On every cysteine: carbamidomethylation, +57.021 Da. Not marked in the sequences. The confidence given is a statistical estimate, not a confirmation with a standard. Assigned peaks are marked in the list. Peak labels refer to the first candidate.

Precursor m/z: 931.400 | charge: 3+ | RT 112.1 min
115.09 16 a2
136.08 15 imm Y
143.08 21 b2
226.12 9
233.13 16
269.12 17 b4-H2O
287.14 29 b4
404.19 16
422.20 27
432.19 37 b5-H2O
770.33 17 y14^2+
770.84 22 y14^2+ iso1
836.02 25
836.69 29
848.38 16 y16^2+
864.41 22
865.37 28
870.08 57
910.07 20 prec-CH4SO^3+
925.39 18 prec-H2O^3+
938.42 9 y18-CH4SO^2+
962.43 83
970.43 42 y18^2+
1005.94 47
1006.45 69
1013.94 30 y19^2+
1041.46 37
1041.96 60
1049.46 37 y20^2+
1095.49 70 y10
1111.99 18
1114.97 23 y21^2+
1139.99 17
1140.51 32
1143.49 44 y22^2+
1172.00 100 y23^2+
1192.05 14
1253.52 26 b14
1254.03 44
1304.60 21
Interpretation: AAGSYGGMASPM(ox)GVYSGHPEQYSAGMGR (tentative, 55%); alternatively AAGSYGGM(ox)ASPMGVYSGHPEQYSAGMGR (speculative, 35%)
Positional isomers that this scan does not fully resolve.
Source protein: Forkhead box protein C2 (FOXC2, Q99958); Location: 27-54; Protein's organism: Homo sapiens

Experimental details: Sample from Homo sapiens. Sample details: material: cells; strain: 143B.TK- and its rho0 derivative (mixed); method: SILAC labelling, Q Exactive; silac mix: rho0 cells versus parental 143B.TK- cells. Protease for the digest: trypsin. The spectra were recorded with HCD fragmentation.